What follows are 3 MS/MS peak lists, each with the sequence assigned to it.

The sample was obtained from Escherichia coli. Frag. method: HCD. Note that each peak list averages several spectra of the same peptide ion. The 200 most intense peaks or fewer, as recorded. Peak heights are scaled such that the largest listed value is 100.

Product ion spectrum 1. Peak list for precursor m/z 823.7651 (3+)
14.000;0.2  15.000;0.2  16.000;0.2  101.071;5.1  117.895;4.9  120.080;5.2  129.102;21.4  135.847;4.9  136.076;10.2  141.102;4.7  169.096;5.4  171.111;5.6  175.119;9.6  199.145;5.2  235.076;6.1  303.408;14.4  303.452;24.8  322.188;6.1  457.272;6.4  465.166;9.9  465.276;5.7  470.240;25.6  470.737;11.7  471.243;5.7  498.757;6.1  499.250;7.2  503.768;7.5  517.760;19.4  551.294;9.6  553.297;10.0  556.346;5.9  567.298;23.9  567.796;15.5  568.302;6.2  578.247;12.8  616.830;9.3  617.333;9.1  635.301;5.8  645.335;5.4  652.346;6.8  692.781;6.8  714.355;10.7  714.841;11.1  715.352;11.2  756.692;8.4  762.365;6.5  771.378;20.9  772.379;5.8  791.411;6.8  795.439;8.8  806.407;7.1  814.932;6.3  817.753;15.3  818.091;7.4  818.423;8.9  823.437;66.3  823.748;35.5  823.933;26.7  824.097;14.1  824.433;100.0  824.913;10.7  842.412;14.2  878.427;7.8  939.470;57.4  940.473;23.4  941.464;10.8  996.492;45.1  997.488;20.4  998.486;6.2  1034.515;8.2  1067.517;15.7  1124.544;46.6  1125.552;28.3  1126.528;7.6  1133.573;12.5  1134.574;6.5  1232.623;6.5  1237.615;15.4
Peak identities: 175.119 -> y1; 322.188 -> y2; 551.294 -> y5; 714.355 -> y6; 771.378 -> y7; 842.412 -> y8; 939.470 -> y9; 470.240 -> y9 2+; 996.492 -> y10; 498.757 -> y10 2+; 1067.517 -> y11; 1124.544 -> y12; 1237.615 -> y13; 235.076 -> b2; 465.166 -> b4; 578.247 -> b5; 1034.515 -> b9; 517.760 -> b9 2+; 1133.573 -> b10; 567.298 -> b10 2+; 616.830 -> b11 2+; 817.753 -> parent-H2O 3+; 141.102 -> int. PA-CO; 169.096 -> int. PA; 171.111 -> int. LG; 199.145 -> int. VV; 457.272 -> int. KTQV; 101.071 -> immonium Q; 120.080 -> immonium F; 136.076 -> immonium Y; 470.737 -> y9 2+ isotope; 471.243 -> y9 2+ 2nd isotope; 499.250 -> y10 2+ isotope; 567.796 -> b10 2+ isotope; 568.302 -> b10 2+ 2nd isotope; 617.333 -> b11 2+ isotope; 772.379 -> y7 isotope; 818.091 -> parent-H2O 3+ isotope; 818.423 -> parent-H2O 3+ 2nd isotope; 940.473 -> y9 isotope; 941.464 -> y9 2nd isotope; 997.488 -> y10 isotope; 998.486 -> y10 2nd isotope; 1125.552 -> y12 isotope; 1134.574 -> b10 isotope
Call: M[Oxidation]STEIKTQVVVLGAGPAGYSAAFR [very strong, 99%]
Share of listed intensity explained: 57% | Protein match: Dihydrolipoyl dehydrogenase (lpdA, P0A9P0)

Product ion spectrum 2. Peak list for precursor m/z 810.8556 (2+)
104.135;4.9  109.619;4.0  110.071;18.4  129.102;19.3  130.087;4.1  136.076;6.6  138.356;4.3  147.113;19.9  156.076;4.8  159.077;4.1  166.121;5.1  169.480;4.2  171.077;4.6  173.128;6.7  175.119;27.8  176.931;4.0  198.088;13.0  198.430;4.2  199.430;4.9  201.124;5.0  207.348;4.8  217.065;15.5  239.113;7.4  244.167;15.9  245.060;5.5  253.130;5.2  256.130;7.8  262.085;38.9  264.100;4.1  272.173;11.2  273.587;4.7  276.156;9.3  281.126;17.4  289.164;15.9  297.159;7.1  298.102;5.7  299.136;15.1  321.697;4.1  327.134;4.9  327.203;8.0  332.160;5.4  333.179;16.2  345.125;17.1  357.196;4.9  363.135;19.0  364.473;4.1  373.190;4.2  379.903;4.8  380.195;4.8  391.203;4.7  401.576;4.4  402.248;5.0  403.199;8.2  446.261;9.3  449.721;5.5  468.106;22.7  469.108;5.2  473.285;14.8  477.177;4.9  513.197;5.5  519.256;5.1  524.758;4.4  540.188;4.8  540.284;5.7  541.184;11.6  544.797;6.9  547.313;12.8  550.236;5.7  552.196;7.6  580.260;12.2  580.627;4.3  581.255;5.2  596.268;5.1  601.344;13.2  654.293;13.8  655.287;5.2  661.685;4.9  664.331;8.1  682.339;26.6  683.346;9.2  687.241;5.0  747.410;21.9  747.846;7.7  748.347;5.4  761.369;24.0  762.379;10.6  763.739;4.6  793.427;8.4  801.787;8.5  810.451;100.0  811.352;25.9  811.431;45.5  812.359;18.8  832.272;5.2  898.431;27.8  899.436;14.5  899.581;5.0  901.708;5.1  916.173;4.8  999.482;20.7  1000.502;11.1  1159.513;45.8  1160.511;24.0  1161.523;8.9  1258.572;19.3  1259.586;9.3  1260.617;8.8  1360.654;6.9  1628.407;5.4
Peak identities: 175.119 -> y1; 289.164 -> y2; 402.248 -> y3; 473.285 -> y4; 601.344 -> y5; 761.369 -> y6; 898.431 -> y7; 449.721 -> y7 2+; 999.482 -> y8; 1159.513 -> y9; 580.260 -> y9 2+; 1258.572 -> y10; 262.085 -> b2; 363.135 -> b3; 198.088 -> b2-CH4SO; 245.060 -> b2-NH3; 299.136 -> b3-CH4SO; 345.125 -> b3-H2O; 110.071 -> immonium H; 762.379 -> y6 isotope; 899.436 -> y7 isotope; 1000.502 -> y8 isotope; 1160.511 -> y9 isotope; 1161.523 -> y9 2nd isotope; 1259.586 -> y10 isotope
Call: M[Oxidation]NTVC[Carbamidomethyl]THC[Carbamidomethyl]QAINR [very strong, 99%]
Share of listed intensity explained: 36% | Protein match: Thioredoxin 2 (trxC, P0AGG4)

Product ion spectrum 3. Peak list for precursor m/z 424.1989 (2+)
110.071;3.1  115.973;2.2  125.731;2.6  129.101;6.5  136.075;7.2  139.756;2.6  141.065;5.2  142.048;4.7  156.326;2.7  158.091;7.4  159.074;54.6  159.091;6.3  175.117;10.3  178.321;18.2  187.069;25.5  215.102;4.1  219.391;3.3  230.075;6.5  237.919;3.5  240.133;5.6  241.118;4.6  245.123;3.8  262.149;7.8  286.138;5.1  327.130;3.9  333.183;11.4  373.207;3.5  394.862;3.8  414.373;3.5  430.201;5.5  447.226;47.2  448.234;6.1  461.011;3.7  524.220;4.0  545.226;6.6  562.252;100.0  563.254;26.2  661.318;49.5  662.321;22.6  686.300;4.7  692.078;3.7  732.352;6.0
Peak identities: 175.117 -> y1; 262.149 -> y2; 333.183 -> y3; 447.226 -> y4; 562.252 -> y5; 661.318 -> y6; 732.352 -> y7; 187.069 -> b2; 286.138 -> b3; 158.091 -> y1-NH3; 245.123 -> y2-NH3; 430.201 -> y4-NH3; 545.226 -> y5-NH3; 159.074 -> a2; 215.102 -> int. VD; 230.075 -> int. DN; 448.234 -> y4 isotope; 563.254 -> y5 isotope; 662.321 -> y6 isotope
Call: N[Deamidated]AVDNASR [very strong, 99%]
Share of listed intensity explained: 79% | Protein match: Nucleotide-binding protein YajQ (yajQ, P0A8E7)